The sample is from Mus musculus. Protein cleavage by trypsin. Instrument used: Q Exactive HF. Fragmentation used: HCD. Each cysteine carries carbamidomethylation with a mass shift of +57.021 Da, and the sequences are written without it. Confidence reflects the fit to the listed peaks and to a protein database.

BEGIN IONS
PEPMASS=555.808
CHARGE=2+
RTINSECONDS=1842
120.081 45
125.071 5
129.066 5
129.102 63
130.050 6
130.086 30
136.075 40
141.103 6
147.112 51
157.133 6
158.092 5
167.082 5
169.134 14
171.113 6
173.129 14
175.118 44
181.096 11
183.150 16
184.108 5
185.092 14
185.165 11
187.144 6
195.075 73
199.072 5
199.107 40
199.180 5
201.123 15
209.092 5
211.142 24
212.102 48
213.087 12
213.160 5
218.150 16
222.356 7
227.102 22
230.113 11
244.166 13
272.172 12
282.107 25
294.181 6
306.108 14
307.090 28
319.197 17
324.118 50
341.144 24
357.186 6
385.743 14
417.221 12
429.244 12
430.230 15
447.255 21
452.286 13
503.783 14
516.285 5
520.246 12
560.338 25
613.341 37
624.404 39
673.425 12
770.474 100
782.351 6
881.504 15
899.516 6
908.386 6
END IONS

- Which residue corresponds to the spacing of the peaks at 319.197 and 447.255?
  The separation is 128.058, consistent with glutamine (Q) at residue mass 128.059.

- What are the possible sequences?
  NPEPLIQTAK (99%)

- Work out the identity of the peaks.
  * 147.11 = y1
* 218.15 = y2
* 319.20 = y3
* 447.26 = y4
* 560.34 = y5
* 673.43 = y6
* 770.47 = y7
* 385.74 = y7++
* 899.52 = y8
* 212.10 = b2
* 341.14 = b3
* 129.10 = y1-H2O
* 130.09 = y1-NH3
* 201.12 = y2-NH3
* 429.24 = y4-H2O
* 430.23 = y4-NH3
* 881.50 = y8-H2O
* 195.08 = b2-NH3
* 324.12 = b3-NH3
* 184.11 = a2
* 183.15 = internal PL-CO
* 199.11 = internal PE-CO
* 209.09 = internal PE-H2O
* 211.14 = internal PL
* 227.10 = internal PE
* 230.11 = internal QT
* 452.29 = internal PLIQ

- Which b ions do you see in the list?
  b2 and b3.

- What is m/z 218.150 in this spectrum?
  m/z 218.150: y2, the last 2 residues (AK), charge 1+.

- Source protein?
  T-complex protein 1 subunit epsilon (Cct5, P80316), residues 161 to 170.